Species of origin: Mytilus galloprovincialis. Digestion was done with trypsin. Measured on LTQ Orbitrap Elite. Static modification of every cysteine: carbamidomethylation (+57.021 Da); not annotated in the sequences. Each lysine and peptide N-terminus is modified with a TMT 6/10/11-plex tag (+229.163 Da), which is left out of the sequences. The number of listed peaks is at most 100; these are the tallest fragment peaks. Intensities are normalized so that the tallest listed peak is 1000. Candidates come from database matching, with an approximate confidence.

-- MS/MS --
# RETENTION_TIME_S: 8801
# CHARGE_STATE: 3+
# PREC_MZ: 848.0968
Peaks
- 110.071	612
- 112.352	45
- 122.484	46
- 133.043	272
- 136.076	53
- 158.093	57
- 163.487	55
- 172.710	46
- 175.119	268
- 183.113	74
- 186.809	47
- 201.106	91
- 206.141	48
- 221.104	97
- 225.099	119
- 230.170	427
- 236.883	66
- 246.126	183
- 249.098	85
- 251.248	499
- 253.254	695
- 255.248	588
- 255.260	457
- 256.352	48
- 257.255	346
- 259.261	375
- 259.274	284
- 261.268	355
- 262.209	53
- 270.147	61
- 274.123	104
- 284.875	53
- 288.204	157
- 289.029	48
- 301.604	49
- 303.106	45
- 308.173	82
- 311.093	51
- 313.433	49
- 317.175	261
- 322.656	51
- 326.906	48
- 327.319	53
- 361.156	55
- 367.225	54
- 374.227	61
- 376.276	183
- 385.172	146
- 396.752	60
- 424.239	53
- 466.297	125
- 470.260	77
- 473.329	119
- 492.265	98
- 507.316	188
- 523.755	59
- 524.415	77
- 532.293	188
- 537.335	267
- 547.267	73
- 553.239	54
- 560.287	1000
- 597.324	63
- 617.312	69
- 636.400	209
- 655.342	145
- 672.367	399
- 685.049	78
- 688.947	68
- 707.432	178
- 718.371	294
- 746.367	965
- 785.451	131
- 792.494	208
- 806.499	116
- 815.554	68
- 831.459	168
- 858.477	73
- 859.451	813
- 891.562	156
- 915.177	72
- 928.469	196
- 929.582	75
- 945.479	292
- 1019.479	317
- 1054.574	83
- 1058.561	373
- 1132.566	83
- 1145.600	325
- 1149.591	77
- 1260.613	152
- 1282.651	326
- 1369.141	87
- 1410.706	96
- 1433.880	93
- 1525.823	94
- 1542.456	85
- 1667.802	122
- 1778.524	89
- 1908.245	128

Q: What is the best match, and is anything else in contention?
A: GSGEWICLQHSLCLPGTELR
ID confidence: 0.99

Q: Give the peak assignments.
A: 560.29 b4, 746.37 b5, 859.45 b6, 110.07 imm H, 230.17 whole tag, 672.37 y6, 1058.56 y9, 1282.65 y11, 1145.60 y10, 1019.48 b7, 718.37 a5, 945.48 y8, 133.04 imm C(cam), 175.12 y1, 928.47 y8-NH3, 532.29 a4, 831.46 a6, 288.20 y2, 1260.61 b9, 385.17 int. PGTE, 655.34 y6-NH3, 785.45 y7, 1410.71 y12, 1132.57 b8, 374.23 b2, 158.09 y1-NH3, 361.16 int. SLC